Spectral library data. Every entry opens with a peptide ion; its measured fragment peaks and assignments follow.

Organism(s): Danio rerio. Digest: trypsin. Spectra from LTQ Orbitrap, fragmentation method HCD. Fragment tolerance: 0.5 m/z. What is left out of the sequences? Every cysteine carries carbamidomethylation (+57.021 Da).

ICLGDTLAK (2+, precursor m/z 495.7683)
129.2  169
131.2  425
136.1  230
147.1  175 = y1
157.1  138
185.2  125
218.2  206 = y2
230.2  112
246.1  302 = a2
257.1  196 = b2-NH3
258.1  92
274.1  522 = b2
318.2  109
331.3  86 = y3
335.0  415
344.2  85
369.2  80 = b3-H2O
387.2  154 = b3
432.3  185 = y4
435.2  144
439.3  310 = y8²⁺
491.3  265
500.4  68
517.1  73
523.8  76
547.2  93 = y5
566.4  83
581.3  111
602.3  131
603.3  80
604.3  733 = y6
605.2  221 = y6 isotope
631.4  77
679.8  78
707.3  55
717.4  999 = y7
718.3  426 = y7 isotope
722.6  61
731.7  55
773.3  55 = b7
860.5  119
861.4  56
877.3  680 = y8
878.4  343 = y8 isotope
893.5  147
894.6  122
904.1  64
905.4  20
929.5  26
972.4  28
987.6  31
989.4  19
Assignment confidence: 99%

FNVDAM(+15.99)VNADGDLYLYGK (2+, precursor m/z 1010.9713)
130.1  97 = y1-NH3
136.1  458 = Y immonium
147.1  123 = y1
175.2  227
186.2  114 = y2-H2O
187.0  102
204.1  548 = y2
217.1  199
228.3  240
245.1  417 = b2-NH3
262.2  999 = b2
298.2  223
316.1  154
326.0  156
342.9  147
367.2  532 = y3
384.1  141
385.2  289
406.8  218
412.5  227
413.2  198
476.4  242 = b4
480.4  408 = y4
481.3  285
510.3  237
531.1  290
547.3  319 = b5
553.3  260
568.3  277
594.9  520
618.5  321
642.8  429
643.4  492 = y5
677.3  364 = b6-NH3
687.5  374
694.3  459 = b6
705.0  473
711.6  562
731.2  337
752.5  273
768.6  311
776.3  302 = b7-NH3
826.0  376
846.2  295
847.5  309
853.5  344 = y7-H2O
858.4  370
880.7  455 = y16²⁺
905.6  359
929.5  296
949.4  295
977.5  289
983.6  363
992.6  318
1002.1  319 = p-H2O²⁺
1014.0  374
1043.5  336 = y9
1114.6  336 = y10
1125.1  175
1127.8  300
1128.7  195
1154.2  293
1172.0  145
1215.9  379
1228.6  565 = y11
1229.5  533 = y11 isotope
1232.8  254
1270.6  362
1295.5  231
1318.1  167
1322.6  199
1327.7  463 = y12
1328.6  314 = y12 isotope
1370.5  229
1394.0  166
1422.7  184
1423.8  219
1424.6  166
1450.0  175
1474.6  412 = y13
1481.6  150
1521.6  84
1528.9  114
1534.4  202
1542.7  83
1547.3  142
1596.9  108
1602.9  65
1603.7  71
1660.9  64 = y15
1661.6  211
1671.8  119
1696.8  54
1731.1  45
1759.9  50 = y16
1760.7  36
1761.9  40
1763.8  56
1952.0  92
Assignment confidence: 99%

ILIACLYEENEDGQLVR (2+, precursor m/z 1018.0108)
129.1  244
133.1  128
136.2  164 = Y immonium
175.1  309 = y1
185.1  270
199.2  329 = a2
219.2  432
227.2  999 = b2
232.2  246
246.2  186
262.3  278
298.2  178
330.0  157
345.4  195
367.3  216
381.3  169
387.3  305 = y3
389.2  131
407.4  157
429.2  148
455.1  191
458.2  372
480.1  303
484.2  136
541.3  168
551.2  156
563.9  243
571.4  198 = b5
572.4  574 = y5
574.4  144
645.0  384
652.7  277
669.3  160 = y6-H2O
682.8  338
685.7  312
687.3  313 = y6
706.3  170
716.2  172
725.3  197
730.3  154
734.4  365
769.0  166
813.6  253
816.4  305 = y7
839.3  199
855.0  410
876.6  228
885.9  254
930.4  377 = y8
941.5  271
953.6  240
958.3  281
959.5  270
986.5  442
1000.5  190
1005.0  176
1059.4  704 = y9
1060.5  259 = y9 isotope
1103.5  125
1115.4  138
1125.4  187
1144.5  176
1188.4  610 = y10
1189.5  493 = y10 isotope
1240.5  125
1244.0  140
1247.6  159
1263.5  232
1265.1  135
1279.4  216
1333.6  142 = y11-H2O
1351.7  878 = y11
1352.7  470 = y11 isotope
1361.0  147
1390.9  148
1397.1  152
1404.8  104
1413.3  131
1419.8  100
1439.5  88
1464.7  622 = y12
1465.6  195 = y12 isotope
1513.2  100
1518.7  100
1533.3  200
1542.8  86
1570.0  165
1594.3  116
1607.7  79 = y13-NH3
1624.7  305 = y13
1633.9  106
1652.7  108
1695.7  303 = y14
1697.2  166
1731.9  89
1786.7  32
1806.9  44
1808.6  67 = y15
1819.9  33
1899.6  48
Assignment confidence: 99%